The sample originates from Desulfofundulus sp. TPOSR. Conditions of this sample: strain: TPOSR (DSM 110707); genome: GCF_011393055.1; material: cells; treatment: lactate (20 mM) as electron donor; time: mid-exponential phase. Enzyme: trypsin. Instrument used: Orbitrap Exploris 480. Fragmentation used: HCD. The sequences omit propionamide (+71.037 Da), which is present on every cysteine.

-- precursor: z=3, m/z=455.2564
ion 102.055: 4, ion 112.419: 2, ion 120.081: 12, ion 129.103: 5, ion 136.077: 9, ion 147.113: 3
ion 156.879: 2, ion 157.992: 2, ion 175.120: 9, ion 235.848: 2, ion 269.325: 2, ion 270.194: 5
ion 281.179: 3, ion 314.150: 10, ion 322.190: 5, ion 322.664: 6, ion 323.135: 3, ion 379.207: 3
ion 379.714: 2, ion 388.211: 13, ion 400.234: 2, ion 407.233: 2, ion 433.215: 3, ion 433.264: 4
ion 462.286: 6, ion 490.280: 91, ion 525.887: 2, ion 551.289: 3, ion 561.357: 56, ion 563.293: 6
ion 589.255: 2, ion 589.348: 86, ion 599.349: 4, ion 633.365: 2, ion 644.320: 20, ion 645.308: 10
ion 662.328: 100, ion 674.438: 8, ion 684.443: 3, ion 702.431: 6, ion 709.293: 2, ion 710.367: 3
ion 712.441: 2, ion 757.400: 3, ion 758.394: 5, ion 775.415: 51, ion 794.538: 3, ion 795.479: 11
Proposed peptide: RIYGVLE[-18.0106]TQFR (favoured) / RIYGVLET[-18.0106]QFR (outside chance)
Localization is not certain.
Peak annotations for the leading candidate: 662.328 is y5; 490.280 is b4; 589.348 is b5; 561.357 is a5; 775.415 is y6; 644.320 is y5-H2O; 388.211 is y6^2+; 120.081 is immonium F; 645.308 is y5-NH3; 136.077 is immonium Y; 175.120 is y1; 674.438 is a6; 322.664 is y5-H2O^2+; 702.431 is b6; 462.286 is a4; 322.190 is y2; 758.394 is y6-NH3; 270.194 is b2; 433.264 is b3; 433.215 is y3-NH3; 379.207 is y6-H2O^2+; 757.400 is y6-H2O; 551.289 is y4; 407.233 is b7^2+